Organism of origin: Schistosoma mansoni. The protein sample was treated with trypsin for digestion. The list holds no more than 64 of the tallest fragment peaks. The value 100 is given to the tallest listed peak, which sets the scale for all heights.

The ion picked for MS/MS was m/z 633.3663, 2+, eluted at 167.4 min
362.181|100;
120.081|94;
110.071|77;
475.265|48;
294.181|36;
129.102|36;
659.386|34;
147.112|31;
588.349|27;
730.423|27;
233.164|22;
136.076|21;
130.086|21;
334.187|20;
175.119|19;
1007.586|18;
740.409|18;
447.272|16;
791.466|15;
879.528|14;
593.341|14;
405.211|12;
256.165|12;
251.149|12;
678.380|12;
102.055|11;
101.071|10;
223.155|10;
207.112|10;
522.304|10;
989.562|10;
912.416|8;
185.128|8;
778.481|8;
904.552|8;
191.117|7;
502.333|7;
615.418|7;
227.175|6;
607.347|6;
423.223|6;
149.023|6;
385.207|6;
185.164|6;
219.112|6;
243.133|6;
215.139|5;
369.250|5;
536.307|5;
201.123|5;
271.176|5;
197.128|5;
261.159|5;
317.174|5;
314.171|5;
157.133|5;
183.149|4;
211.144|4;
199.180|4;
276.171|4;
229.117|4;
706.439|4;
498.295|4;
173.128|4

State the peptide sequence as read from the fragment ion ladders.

Taking the precursor at m/z 633.3663 with its charge of 2+, we get a neutral mass of 1264.718 Da.

Series: y; read from: C-terminus; start: water plus a proton (19.018):
y1 147.112: +128.094 = K
y2 294.181: +147.069 = F
y3 423.223: +129.042 = E
y4 536.307: +113.084 = L/I
y5 607.347: +71.040 = A
y6 678.380: +71.033 = A
y7 791.466: +113.086 = L/I
y8 904.552: +113.086 = L/I
From the end of the y ladder to the whole peptide (MH+): 361.17 = an unread stretch

Here is the b series, read from the N-terminus and starting from a proton (1.007):
b? 362.181: +361.174 = an unread stretch
b? 475.265: +113.084 = L/I
b? 588.349: +113.084 = L/I
b? 659.386: +71.037 = A
b? 730.423: +71.037 = A

The steps fix {361.174}LLAALEFK, where a mass stands for residues that they leave open. Leu and Ile weigh the same, so both are written L.

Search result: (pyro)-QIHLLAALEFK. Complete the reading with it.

(pyro)-QIH accounts for the 361.174 gap (calc. 361.175).
The peptide's calculated mass is 1264.718 Da.

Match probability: 99%
Peak annotations: 101.07 [imm Q], 102.06 [imm E], 110.07 [imm H], 120.08 [imm F], 129.10 [y1-18], 130.09 [y1-17], 147.11 [y1], 157.13 [internal-LA-28], 185.13 [internal-LA], 197.13 [a2], 199.18 [internal-LL-28], 207.11 [b2-18], 215.14 [internal-LE-28], 223.16 [internal-IH-28], 227.18 [internal-LL], 243.13 [internal-LE], 251.15 [internal-IH], 256.17 [internal-LAA], 276.17 [y2-18], 294.18 [y2], 314.17 [internal-ALE], 334.19 [a3], 362.18 [b3], 369.25 [internal-LLAA], 385.21 [internal-AALE], 405.21 [y3-18], 423.22 [y3], 447.27 [a4], 475.27 [b4], 536.31 [y4], 588.35 [b5], 607.35 [y5], 659.39 [b6], 678.38 [y6], 730.42 [b7], 791.47 [y7], 904.55 [y8]